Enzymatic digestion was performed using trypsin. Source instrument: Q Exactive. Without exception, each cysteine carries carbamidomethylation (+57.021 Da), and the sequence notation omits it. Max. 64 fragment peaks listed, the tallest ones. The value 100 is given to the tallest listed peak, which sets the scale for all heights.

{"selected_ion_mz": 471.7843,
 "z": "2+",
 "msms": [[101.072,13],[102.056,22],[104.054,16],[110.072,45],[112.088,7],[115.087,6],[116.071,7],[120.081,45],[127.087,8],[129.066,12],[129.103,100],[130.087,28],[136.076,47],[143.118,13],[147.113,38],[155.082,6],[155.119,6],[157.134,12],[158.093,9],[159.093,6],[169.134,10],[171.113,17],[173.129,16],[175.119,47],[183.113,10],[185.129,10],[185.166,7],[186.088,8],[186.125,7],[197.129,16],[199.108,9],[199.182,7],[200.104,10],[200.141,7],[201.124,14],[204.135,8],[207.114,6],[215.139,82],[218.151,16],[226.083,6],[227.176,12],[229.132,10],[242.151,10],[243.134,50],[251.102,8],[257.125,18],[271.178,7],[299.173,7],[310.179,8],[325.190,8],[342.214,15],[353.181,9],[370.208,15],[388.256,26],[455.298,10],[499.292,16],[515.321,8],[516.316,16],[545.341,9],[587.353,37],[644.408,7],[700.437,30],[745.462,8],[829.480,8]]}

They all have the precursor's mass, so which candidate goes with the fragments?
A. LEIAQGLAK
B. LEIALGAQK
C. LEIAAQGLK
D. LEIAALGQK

LEIAQGLAK, candidate A. Matched b and y ions per candidate: 8 for A, 6 for B, 6 for C and 6 for D.

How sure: near certain
Annotated peaks: imm Q 101.072, imm E 102.056, y1-H2O 129.103, y1-NH3 130.087, y1 147.113, y2-H2O 200.141, y2-NH3 201.124, a2 215.139, y2 218.151, int(GLA) 242.151, b2 243.134, int(AQG) 257.125, int(QGL) 299.173, int(IAQG) 370.208, y4 388.256, y5-NH3 499.292, y5 516.316, y6 587.353, y7 700.437, y8 829.480